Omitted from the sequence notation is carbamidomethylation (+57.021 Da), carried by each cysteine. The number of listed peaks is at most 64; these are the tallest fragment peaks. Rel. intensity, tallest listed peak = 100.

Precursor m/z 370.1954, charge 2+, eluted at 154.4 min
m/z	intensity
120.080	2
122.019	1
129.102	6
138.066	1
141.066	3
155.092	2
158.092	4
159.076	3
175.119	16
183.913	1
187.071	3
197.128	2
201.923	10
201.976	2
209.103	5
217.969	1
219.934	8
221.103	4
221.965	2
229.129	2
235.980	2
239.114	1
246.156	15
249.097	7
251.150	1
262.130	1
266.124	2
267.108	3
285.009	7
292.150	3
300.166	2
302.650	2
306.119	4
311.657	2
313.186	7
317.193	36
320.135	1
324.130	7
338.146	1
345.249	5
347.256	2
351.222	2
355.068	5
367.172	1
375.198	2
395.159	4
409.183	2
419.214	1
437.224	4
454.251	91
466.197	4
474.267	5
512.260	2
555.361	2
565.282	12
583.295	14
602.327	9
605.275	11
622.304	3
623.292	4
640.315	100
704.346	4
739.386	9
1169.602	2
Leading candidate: VGEHAAR
Certainty: near certain, 99%
Runners-up: none in contention
Theoretical neutral mass: 738.3773 Da
Mass error: -1.4 ppm
Share of listed intensity explained: 72%
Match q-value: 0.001
Source protein: Multifunctional fusion protein (cpfC, A0A2X0U2G9)
Protein positions: 475-481
Organism: Schaalia odontolytica
Residues the ladder does not order: none
Ions assigned: a(2) at 129.102; y(1)-NH3 at 158.092; internal GE-CO at 159.076; y(1) at 175.119; internal GE at 187.071; internal HA at 209.103; y(2)-NH3 at 229.129; internal EH-CO at 239.114; y(2) at 246.156; internal EH-H2O at 249.097; internal EH at 267.108; y(5)^2 at 292.150; y(3)-NH3 at 300.166; internal GEH-H2O at 306.119; y(6)-H2O^2 at 311.657; y(3) at 317.193; internal EHA-H2O at 320.135; internal GEH at 324.130; internal EHA at 338.146; internal EHAA at 409.183; y(4)-NH3 at 437.224; y(4) at 454.251; y(5) at 583.295; y(6)-H2O at 622.304; y(6)-NH3 at 623.292; y(6) at 640.315; precursor at 739.386

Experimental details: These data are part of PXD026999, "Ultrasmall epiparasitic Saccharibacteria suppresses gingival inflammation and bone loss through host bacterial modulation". The analysed material came from Schaalia odontolytica. Sample conditions: material: cell wall; medium: brain heart infusion (BHI) broth; time: 24 h growth; extract: mutanolysin-released cell wall proteins. Digestion was done with trypsin. Mass spectrometer used: Orbitrap Fusion.